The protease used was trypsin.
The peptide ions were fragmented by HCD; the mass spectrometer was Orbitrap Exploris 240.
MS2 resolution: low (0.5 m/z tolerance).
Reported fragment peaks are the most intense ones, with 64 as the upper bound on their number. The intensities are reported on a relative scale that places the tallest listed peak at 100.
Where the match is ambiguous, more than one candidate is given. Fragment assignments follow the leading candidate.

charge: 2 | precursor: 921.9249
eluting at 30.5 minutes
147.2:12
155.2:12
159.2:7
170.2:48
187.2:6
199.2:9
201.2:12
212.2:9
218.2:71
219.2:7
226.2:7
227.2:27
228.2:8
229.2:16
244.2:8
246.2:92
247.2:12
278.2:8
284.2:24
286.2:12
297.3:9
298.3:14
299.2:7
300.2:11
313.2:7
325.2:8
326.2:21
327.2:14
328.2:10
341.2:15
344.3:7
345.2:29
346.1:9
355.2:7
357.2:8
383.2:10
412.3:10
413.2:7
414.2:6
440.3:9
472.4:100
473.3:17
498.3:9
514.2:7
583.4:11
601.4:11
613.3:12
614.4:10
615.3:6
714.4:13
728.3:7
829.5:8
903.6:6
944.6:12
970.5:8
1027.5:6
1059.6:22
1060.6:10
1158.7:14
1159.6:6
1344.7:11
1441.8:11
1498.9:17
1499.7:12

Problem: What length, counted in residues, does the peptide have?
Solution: 17 residues in total.

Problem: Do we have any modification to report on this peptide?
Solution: No, none.

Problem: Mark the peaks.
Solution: 147.2 is y1+ +K | 472.4 is y4+ +PEV | 601.4 is y5+ +E | 714.4 is y6+ +L | 829.5 is y7+ +D | 944.6 is y8+ +D | 1059.6 is y9+ +D | 1158.7 is y10+ +V | 1344.7 is y12+ +GE | 1441.8 is y13+ +P | 1498.9 is y14+ +G | 345.2 is b3+ +NMV | 357.2 is y3-H2O+ | 583.4 is y5-H2O+ | 229.2 is b2-NH3+ | 218.2 is a2+ | 246.2 is b2+ or y2+ | 473.3 is y4+ M+1 | 1060.6 is y9+ M+1 | 1159.6 is y10+ M+1 | 1499.7 is y14+ M+1

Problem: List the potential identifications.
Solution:
#1 NMVGPGEVDDDLEPEVK (confidence 99%)

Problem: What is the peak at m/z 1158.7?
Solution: Identity of m/z 1158.7: y10+ - the last 10 residues (VDDDLEPEVK), charge 1+.

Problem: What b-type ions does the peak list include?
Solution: b3.

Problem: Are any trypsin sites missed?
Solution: No site was missed.